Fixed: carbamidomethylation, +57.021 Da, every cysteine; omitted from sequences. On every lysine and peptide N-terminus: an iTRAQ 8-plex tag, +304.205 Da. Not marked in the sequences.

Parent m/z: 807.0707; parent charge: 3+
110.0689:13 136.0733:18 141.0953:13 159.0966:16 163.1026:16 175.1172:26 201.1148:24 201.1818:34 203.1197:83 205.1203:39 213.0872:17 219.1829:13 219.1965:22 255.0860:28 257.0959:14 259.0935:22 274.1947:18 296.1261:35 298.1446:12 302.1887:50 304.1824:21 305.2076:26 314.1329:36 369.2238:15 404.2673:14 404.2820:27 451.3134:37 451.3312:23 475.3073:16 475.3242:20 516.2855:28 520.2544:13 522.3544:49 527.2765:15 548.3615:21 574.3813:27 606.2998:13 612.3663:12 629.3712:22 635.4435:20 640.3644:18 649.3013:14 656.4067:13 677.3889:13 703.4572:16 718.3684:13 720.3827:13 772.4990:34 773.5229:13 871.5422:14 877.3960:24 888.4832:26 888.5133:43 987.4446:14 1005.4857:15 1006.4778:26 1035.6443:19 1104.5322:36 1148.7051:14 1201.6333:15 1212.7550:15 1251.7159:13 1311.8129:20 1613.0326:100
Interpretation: VAVEGQPDTIVQDIEN(+0.98)MVR at M+1, probability 90%
Chemical formula: C96[13C]7H172N27[15N]O36S; Share of listed intensity explained: 28%; Bonds covered: 12 of 18
Annotation: 175.1172 -> y1, 203.1197 -> y3++, 296.1261 -> internal PDT-H2O, 314.1329 -> internal PDT, 404.2820 -> b1, 475.3242 -> b2, 520.2544 -> y4, 574.3813 -> b3, 649.3013 -> y5, 877.3960 -> y7, 888.5133 -> b6, 987.4446 -> y8-H2O, 1005.4857 -> y8, 1104.5322 -> y9, 1201.6333 -> b9

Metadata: The biological source of the sample is Arachis hypogaea. The sample: run type: fraction series; material: shell; extract: high-pH reversed-phase peptide fraction; itraq channels: mixed treatment conditions. Digestion: trypsin. Measurements were performed with TripleTOF 5600 as the instrument.